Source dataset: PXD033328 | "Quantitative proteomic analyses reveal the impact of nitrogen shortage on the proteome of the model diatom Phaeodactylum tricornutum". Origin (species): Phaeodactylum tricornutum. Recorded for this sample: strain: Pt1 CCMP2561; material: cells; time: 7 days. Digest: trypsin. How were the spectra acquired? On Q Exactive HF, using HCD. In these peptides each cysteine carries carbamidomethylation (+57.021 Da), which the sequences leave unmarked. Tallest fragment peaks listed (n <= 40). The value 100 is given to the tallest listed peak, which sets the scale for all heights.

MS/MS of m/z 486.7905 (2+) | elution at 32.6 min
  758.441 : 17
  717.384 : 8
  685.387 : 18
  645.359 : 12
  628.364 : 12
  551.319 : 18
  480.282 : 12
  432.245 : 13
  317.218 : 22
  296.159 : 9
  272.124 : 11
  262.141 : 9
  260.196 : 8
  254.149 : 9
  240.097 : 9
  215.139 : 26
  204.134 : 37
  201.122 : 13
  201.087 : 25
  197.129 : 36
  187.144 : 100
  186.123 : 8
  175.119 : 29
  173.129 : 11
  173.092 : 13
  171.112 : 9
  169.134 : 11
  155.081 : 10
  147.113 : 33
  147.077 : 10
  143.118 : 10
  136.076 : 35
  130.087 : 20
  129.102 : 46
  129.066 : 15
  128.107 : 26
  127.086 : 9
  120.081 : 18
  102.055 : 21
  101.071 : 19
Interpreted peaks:
mz,ion
147.113,y1 +K
260.196,y2 +L
645.359,y5 +EQQ
758.441,y6 +L
215.139,b2 +TL
129.102,y1-H2O
130.087,y1-NH3
197.129,b2-H2O
187.144,a2
101.071,imm Q
102.055,imm E
First choice: TLLEQQLK
P(correct): 98%
Modified residues: none; Formula: C43H77N11O14; Calculated mass: 971.5651 Da; Mass error: +1.3 ppm; Matched intensity: 43%; Bonds covered: 4 of 7; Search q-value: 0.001; Protein: Uncharacterized protein (PTTT1_LOCUS25558, A0A8J9TDT2); Position in protein: 96-103; Measured neutral mass: 971.566 Da